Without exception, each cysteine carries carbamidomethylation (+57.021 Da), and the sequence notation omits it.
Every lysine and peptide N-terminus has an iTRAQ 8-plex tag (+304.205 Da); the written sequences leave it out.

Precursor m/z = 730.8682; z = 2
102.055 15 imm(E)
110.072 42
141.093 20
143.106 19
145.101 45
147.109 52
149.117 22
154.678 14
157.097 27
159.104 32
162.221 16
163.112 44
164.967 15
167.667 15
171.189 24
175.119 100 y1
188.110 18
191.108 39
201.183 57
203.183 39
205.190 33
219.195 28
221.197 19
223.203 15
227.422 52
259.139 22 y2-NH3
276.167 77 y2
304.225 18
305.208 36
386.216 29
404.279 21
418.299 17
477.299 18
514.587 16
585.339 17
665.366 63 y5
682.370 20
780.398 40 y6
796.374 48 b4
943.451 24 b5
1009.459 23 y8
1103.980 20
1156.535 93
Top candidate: FNDDFIETR (secure, 99%)
Theoretical neutral mass: 1459.7250 Da
Explained intensity: 29%
Bonds covered: 6 of 8

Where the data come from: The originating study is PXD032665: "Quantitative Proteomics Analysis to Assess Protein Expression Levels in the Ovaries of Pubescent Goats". Organism(s): Capra hircus. Recorded for this sample: strain: Anhui white goat; material: ovary; itraq mix: prepubertal and pubertal ovaries. Proteins were proteolysed with trypsin. Source instrument: Q Exactive HF.